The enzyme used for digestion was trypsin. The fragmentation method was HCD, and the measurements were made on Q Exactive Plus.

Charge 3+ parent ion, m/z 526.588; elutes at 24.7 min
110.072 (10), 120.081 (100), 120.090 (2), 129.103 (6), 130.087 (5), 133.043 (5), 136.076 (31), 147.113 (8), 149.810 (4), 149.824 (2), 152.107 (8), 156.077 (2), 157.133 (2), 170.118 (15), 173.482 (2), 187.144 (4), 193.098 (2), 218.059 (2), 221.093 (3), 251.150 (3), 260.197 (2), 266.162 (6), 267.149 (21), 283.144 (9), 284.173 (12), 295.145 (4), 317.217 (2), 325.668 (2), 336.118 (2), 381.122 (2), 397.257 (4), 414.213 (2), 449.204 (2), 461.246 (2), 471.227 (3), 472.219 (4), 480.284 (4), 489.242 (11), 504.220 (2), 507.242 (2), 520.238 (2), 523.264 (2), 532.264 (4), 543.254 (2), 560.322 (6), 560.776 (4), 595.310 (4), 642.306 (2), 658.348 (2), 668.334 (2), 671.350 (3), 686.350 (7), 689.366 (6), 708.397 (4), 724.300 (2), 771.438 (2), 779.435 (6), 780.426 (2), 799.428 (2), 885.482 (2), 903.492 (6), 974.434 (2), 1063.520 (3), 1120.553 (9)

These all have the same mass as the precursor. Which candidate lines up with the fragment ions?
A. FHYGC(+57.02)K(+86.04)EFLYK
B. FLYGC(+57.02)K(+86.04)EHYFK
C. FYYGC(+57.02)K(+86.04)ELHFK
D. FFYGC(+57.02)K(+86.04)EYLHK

Best fit: D
Counting the matched b and y ions gives 1 for A, 1 for B, 1 for C and 12 for D.

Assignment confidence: 0.90
Fragment assignments: y1+ (147.113), y2+ (284.173), y3+ (397.257), y4+ (560.322), y5+ (689.366), y6+ (903.492), y7+ (1063.520), y7++ (532.264), y8+ (1120.553), y8++ (560.776), y9++ (642.306), b2+ (295.145), y1-H2O+ (129.103), y1-NH3+ (130.087), y2-H2O+ (266.162), y5-H2O+ (671.350), y6-H2O+ (885.482), y7-H2O++ (523.264), a2+ (267.149), YG-CO internal (193.098), GC(+57.02) internal (218.059), YG internal (221.093), LH internal (251.150), YGC(+57.02) internal (381.122), YLH internal (414.213), K(+86.04)EY internal (507.242), EYLH internal (543.254), H immonium (110.072), F immonium (120.081), C(cam) immonium (133.043), Y immonium (136.076)